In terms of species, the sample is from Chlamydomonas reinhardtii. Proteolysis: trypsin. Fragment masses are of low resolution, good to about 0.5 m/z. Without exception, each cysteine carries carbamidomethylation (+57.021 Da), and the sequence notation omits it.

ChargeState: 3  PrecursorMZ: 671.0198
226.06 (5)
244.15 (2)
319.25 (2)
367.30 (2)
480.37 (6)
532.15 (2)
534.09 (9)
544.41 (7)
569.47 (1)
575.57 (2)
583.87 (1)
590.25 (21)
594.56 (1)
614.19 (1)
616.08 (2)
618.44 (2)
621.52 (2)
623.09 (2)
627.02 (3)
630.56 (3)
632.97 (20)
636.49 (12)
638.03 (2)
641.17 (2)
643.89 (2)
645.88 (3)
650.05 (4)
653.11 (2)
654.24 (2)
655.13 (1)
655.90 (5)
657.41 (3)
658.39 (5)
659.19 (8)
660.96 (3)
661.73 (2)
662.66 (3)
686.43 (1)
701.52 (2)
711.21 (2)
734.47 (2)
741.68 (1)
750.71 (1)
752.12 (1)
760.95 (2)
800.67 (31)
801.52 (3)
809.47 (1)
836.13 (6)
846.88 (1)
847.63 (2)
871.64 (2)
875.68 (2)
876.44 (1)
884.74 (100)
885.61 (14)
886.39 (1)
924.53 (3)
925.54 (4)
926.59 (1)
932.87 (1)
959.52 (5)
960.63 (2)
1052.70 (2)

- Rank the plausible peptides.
  DKPAPTSGAVKPQAAASDATK
Assignment confidence: 99%

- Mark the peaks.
  y10 959.52
y10++ 480.37
y11++ 544.41
y17++ 800.67
y17+++ 534.09
y18++ 836.13
y19++ 884.74
y19+++ 590.25
y20+++ 632.97
b10 924.53
b12++ 575.57
b2-H2O 226.06
y10 M+1 960.63

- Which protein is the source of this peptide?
  Histone-lysine N-methyltransferase (CHLRE_07g322450v5, A0A2K3DJ44), residues 241 to 261.

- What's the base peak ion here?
  m/z 884.74 = y19++; the last 19 residues (PAPTSGAVKPQAAASDATK), charge 2+.